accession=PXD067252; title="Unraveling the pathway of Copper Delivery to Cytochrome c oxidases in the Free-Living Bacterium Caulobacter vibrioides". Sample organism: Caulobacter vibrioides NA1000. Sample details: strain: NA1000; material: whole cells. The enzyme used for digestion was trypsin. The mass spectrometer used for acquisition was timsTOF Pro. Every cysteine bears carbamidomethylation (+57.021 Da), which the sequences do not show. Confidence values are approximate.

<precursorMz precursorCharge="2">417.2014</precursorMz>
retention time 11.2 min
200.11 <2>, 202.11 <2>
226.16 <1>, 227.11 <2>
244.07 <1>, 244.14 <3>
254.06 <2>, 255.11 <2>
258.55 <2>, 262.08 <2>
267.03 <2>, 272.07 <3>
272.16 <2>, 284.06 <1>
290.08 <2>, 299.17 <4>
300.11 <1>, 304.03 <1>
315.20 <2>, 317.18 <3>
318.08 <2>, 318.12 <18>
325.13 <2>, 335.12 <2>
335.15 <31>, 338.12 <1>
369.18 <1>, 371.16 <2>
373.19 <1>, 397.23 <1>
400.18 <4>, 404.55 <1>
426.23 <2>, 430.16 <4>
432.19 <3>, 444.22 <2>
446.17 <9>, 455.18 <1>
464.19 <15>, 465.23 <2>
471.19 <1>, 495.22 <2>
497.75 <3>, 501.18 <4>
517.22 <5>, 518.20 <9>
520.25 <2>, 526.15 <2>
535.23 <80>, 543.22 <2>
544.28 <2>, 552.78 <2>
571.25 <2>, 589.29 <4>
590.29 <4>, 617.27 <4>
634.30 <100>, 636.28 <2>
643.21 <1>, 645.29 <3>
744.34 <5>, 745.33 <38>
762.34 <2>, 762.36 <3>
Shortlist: {"AQVAECR": "confident"}
Mods: only the fixed ones
Elemental formula: C32H56N12O12S
Calculated mass: 832.3861 Da
Intensity explained: 74%
Bonds covered: 5 of 6
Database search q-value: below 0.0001
From protein: PKHD-type hydroxylase CC_0027 (CC_0027, Q9AC39)
Location: 12-18
Order not fixed by the main ion series: C6-R7
Fragment assignments:
200.11 <2> (b2+), 202.11 <2> (?)
226.16 <1> (?), 227.11 <2> (?)
244.07 <1> (?), 244.14 <3> (?)
254.06 <2> (?), 255.11 <2> (?)
258.55 <2> (?), 262.08 <2> (?)
267.03 <2> (?), 272.07 <3> (?)
272.16 <2> (?), 284.06 <1> (?)
290.08 <2> (?), 299.17 <4> (b3+)
300.11 <1> (?), 304.03 <1> (?)
315.20 <2> (?), 317.18 <3> (?)
318.08 <2> (?), 318.12 <18> (y2-NH3+)
325.13 <2> (?), 335.12 <2> (?)
335.15 <31> (y2+), 338.12 <1> (?)
369.18 <1> (?), 371.16 <2> (?)
373.19 <1> (?), 397.23 <1> (?)
400.18 <4> (?), 404.55 <1> (?)
426.23 <2> (?), 430.16 <4> (?)
432.19 <3> (?), 444.22 <2> (?)
446.17 <9> (?), 455.18 <1> (?)
464.19 <15> (y3+), 465.23 <2> (?)
471.19 <1> (?), 495.22 <2> (?)
497.75 <3> (?), 501.18 <4> (?)
517.22 <5> (y4-H2O+), 518.20 <9> (y4-NH3+)
520.25 <2> (?), 526.15 <2> (?)
535.23 <80> (y4+), 543.22 <2> (?)
544.28 <2> (?), 552.78 <2> (?)
571.25 <2> (?), 589.29 <4> (?)
590.29 <4> (?), 617.27 <4> (y5-NH3+)
634.30 <100> (y5+), 636.28 <2> (?)
643.21 <1> (?), 645.29 <3> (?)
744.34 <5> (y6-H2O+), 745.33 <38> (y6-NH3+)
762.34 <2> (?), 762.36 <3> (y6+)